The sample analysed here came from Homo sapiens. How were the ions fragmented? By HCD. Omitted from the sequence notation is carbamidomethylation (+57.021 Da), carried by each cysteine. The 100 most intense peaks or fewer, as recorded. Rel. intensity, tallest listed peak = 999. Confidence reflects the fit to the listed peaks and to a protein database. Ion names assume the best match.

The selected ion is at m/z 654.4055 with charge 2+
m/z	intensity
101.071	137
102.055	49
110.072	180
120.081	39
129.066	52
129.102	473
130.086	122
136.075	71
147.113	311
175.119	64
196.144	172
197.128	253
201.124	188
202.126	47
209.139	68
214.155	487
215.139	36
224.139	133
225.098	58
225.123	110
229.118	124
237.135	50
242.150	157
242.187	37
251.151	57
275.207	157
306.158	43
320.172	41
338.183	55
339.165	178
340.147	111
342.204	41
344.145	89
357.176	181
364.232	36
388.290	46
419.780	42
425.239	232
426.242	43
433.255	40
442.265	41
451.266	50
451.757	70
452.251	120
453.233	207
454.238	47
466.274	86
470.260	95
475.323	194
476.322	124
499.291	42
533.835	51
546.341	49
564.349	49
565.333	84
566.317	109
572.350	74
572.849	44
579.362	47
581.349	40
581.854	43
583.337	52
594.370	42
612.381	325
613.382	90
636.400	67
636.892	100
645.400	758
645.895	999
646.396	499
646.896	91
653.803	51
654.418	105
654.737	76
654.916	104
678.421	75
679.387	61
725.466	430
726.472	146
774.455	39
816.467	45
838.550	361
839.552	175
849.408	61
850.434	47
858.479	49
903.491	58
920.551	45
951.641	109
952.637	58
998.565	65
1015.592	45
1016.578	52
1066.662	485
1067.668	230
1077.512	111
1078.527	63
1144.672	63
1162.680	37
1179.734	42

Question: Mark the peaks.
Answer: 147.113 [y1], 275.207 [y2], 388.290 [y3], 475.323 [y4], 612.381 [y5], 725.466 [y6], 838.550 [y7], 419.780 [y7++], 951.641 [y8], 1066.662 [y9], 533.835 [y9++], 1179.734 [y10], 242.150 [b2], 357.176 [b3], 470.260 [b4], 581.349 [b10++], 129.102 [y1-H2O], 130.086 [y1-NH3], 594.370 [y5-H2O], 224.139 [b2-H2O], 225.123 [b2-NH3], 339.165 [b3-H2O], 340.147 [b3-NH3], 452.251 [b4-H2O], 453.233 [b4-NH3], 565.333 [b5-H2O], 566.317 [b5-NH3], 678.421 [b6-H2O], 816.467 [b7-NH3], 903.491 [b8-NH3], 451.757 [b8-H2O++], 1015.592 [b9-H2O], 1016.578 [b9-NH3], 1144.672 [b10-NH3], 572.350 [b10-H2O++], 101.071 [a1], 214.155 [a2], 442.265 [a4], 645.400 [parent-H2O++], 645.895 [parent-NH3++], 201.124 [int SL], 225.098 [int HS], 229.118 [int LD], 242.187 [int LK], 251.151 [int IH], 320.172 [int IHS-H2O], 338.183 [int IHS], 342.204 [int LDI], 364.232 [int IIH], 451.266 [int IIHS], 466.274 [int HSLK], 110.072 [immonium H], 202.126 [int SL iso1], 454.238 [b4-NH3 iso1], 572.849 [b10-H2O++ iso1], 581.854 [b10++ iso1], 613.382 [y5 iso1], 646.396 [parent-NH3++ iso1], 646.896 [parent-NH3++ iso2], 726.472 [y6 iso1], 839.552 [y7 iso1], 952.637 [y8 iso1], 1067.668 [y9 iso1]

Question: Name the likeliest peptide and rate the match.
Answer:
1. QLDIIIHSLKK | very strong, 99%